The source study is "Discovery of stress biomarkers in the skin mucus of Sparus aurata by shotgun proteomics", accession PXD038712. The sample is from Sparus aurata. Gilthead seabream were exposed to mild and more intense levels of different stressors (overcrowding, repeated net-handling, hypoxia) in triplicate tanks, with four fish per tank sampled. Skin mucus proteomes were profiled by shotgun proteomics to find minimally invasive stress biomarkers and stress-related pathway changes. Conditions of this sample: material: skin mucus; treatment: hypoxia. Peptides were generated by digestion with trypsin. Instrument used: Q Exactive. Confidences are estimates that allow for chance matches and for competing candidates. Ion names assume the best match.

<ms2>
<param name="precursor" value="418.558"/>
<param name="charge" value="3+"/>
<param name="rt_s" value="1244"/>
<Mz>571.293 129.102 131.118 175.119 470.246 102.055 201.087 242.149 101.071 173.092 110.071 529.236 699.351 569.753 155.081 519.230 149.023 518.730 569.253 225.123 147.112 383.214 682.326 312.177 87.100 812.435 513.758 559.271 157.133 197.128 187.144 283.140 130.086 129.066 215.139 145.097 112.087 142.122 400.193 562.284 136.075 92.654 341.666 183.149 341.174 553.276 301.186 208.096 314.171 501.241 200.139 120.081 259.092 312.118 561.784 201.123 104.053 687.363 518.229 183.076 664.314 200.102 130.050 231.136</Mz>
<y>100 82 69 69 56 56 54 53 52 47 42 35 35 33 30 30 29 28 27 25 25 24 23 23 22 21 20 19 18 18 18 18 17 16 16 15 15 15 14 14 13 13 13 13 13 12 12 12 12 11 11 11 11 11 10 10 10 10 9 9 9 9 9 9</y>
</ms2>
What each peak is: 101.071 is Imm-Q | 102.055 is Imm-E | 110.071 is Imm-H | 112.087 is Imm-R-NH3 | 175.119 is y1 | 225.123 is b2-NH3 | 242.149 is b2 | 312.177 is y2 | 314.171 is internal AEL | 341.174 is y6-H2O^2+ | 341.666 is y6-NH3^2+ | 383.214 is y3 | 470.246 is y4 | 561.784 is y10-H2O^2+ | 562.284 is y10-H2O^2+ iso1 | 571.293 is y5 | 682.326 is y6-NH3 | 699.351 is y6 | 812.435 is y7
Ranking:
- LQAELQTSAHR (99%)
Formula: C52H88N18O18; Monoisotopic mass: 1252.6524 Da; Bonds covered: 8 of 10; From protein: Optineurin (OPTN, A0A671XLP5); Neutral mass: 1252.652 Da